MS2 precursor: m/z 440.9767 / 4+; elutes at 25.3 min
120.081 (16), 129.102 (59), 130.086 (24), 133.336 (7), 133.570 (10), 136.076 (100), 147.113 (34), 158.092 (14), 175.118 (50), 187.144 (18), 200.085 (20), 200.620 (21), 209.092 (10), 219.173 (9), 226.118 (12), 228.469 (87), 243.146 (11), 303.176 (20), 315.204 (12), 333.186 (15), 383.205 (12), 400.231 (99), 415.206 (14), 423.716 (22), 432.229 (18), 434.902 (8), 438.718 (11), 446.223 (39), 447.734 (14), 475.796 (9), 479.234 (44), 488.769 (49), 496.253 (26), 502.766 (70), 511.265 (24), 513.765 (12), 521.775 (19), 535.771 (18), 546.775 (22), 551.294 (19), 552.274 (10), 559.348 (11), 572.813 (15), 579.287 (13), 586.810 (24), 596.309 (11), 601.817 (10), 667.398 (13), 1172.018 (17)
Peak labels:
ion	m/z
y1 +R	175.118
y3 +GA	303.176
y4 +P	400.231
y4²⁺	200.620
b2 +NK	243.146
b7²⁺	415.206
b8²⁺ +Q	479.234
b9²⁺ +L	535.771
y1-NH3	158.092
y4-NH3	383.205
y5-NH3	511.265
b2-NH3	226.118
b4-H2O	496.253
immonium Y	136.076
Candidate sequences:
#1 NKDRPAM(+15.99)QLYQPGAR	0.98
Modified residues: oxidation on M7 | Matched intensity: 38% | Bonds covered: 7 of 14 | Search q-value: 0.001 | Source protein: Regulator of nonsense transcripts 3B (UPF3B, Q9BZI7) | Residues: 433-447 | Organism: Homo sapiens | Measured neutral mass: 1759.878 Da | Order taken from the database: N1-K2, D3-M7, Y10-Q11, G13-A14

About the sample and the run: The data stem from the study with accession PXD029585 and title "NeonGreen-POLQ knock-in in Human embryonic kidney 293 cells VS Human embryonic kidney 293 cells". Sampled organism(s): Homo sapiens. Nuclear extracts (5 mg) immunoprecipitated with mNeonGreen-Trap magnetic agarose beads, on-bead trypsin/LysC digestion, C18 StageTip desalting; label-free nanoLC-MS/MS on Orbitrap Exploris 480. The sample: strain: HEK-293T; material: nuclear extract; extract: mNeonGreen-Trap immunoprecipitation. Digested with trypsin. MS/MS on Orbitrap Exploris 480, fragmentation by HCD.